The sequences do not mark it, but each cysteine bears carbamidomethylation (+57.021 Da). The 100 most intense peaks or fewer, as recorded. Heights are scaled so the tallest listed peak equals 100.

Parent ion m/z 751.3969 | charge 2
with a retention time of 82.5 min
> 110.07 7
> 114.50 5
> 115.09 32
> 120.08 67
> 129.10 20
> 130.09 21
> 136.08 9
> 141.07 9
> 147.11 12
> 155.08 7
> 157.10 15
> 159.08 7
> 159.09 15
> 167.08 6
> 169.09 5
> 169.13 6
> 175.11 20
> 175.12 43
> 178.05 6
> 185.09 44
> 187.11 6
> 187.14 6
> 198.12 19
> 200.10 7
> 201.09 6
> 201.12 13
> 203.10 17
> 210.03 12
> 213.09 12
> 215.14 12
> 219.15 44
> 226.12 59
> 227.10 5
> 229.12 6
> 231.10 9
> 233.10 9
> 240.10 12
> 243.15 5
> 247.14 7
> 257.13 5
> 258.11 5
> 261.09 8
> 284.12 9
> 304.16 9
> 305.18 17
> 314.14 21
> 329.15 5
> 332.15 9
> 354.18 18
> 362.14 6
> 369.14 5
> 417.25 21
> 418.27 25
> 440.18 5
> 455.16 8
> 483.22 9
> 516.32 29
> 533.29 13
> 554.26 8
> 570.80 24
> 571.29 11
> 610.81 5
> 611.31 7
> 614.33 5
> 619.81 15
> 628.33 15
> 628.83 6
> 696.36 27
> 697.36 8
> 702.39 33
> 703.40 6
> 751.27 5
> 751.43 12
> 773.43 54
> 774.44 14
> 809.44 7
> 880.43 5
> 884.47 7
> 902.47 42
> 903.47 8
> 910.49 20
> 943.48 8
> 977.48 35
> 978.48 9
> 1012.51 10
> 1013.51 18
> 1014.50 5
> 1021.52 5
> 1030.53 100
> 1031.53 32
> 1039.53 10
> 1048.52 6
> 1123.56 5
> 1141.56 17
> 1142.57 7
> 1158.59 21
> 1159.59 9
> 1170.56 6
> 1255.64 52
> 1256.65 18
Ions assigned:
* 175.12 = y1
* 304.16 = y2
* 417.25 = y3
* 516.32 = y4
* 702.39 = y5
* 773.43 = y6
* 902.47 = y7
* 1030.53 = y8
* 1158.59 = y9
* 1255.64 = y10
* 628.33 = y10(2+)
* 247.14 = b2
* 884.47 = y7-H2O
* 1012.51 = y8-H2O
* 1013.51 = y8-NH3
* 1141.56 = y9-NH3
* 570.80 = y9-H2O(2+)
* 619.81 = y10-NH3(2+)
* 219.15 = a2
* 198.12 = internal PQ-CO
* 201.09 = internal EA
* 226.12 = internal PQ
* 240.10 = internal QE-H2O
* 257.13 = internal QQ
* 258.11 = internal QE
* 329.15 = internal QEA
* 354.18 = internal PQQ
* 483.22 = internal PQQE
* 554.26 = internal PQQEA
* 120.08 = immonium F
* 159.09 = immonium W
* 571.29 = y9-H2O(2+) isotope
* 628.83 = y10(2+) isotope
* 703.40 = y5 isotope
* 774.44 = y6 isotope
* 903.47 = y7 isotope
* 1014.50 = y8-NH3 isotope
* 1031.53 = y8 isotope
* 1142.57 = y9-NH3 isotope
* 1159.59 = y9 isotope
* 1256.65 = y10 isotope
Proposed sequence: FVPQQEAWVIER, probability 99%
Chemical formula: C70H104N18O19 | Calculated monoisotopic mass: 1500.7725 Da | Explained intensity: 58% | Backbone bonds with an ion: 10 of 11 | Measured neutral mass: 1500.779 Da | Residues whose order the peaks leave open: F1-V2

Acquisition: The protein sample was treated with trypsin for digestion. Instrument: Q Exactive; fragmentation: HCD.